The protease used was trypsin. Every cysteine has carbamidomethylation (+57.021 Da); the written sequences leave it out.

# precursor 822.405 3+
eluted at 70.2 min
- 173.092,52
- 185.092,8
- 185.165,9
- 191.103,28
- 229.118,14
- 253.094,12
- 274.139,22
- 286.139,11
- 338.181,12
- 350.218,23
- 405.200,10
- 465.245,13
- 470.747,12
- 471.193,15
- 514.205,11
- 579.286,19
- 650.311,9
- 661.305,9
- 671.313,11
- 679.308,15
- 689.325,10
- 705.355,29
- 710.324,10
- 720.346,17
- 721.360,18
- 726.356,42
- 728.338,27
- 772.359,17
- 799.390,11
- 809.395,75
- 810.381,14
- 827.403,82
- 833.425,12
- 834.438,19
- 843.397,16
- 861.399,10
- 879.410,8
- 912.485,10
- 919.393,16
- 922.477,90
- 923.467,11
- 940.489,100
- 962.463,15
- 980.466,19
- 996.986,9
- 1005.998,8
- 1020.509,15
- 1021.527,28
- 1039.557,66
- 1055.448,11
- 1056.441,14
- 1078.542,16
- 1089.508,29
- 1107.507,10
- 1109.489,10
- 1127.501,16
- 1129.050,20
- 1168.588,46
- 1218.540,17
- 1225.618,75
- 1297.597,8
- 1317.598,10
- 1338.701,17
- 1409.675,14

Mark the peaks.
191.103 (y2) | 679.308 (y6) | 879.410 (y8) | 980.466 (y9) | 1127.501 (y10) | 1297.597 (y12) | 350.218 (b3) | 465.245 (b4) | 579.286 (b5) | 726.356 (b6) | 827.403 (b7) | 940.489 (b8) | 470.747 (b8(2+)) | 1039.557 (b9) | 1168.588 (b10) | 1225.618 (b11) | 1338.701 (b12) | 1005.998 (b18(2+)) | 173.092 (y2-H2O) | 274.139 (y3-H2O) | 962.463 (y9-H2O) | 1109.489 (y10-H2O) | 809.395 (b7-H2O) | 810.381 (b7-NH3) | 405.200 (b7-H2O(2+)) | 922.477 (b8-H2O) | 923.467 (b8-NH3) | 996.986 (b18-H2O(2+)) | 1129.050 (b20-H2O(2+)) | 185.165 (a2) | 912.485 (a8) | 229.118 (internal VE) | 253.094 (internal HD) | 286.139 (internal VEG) | 338.181 (internal TVH) | 514.205 (internal HDNF)

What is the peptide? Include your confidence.
VIHDNFTIVEGLM(ox)TTVHSYTAT, probability 99%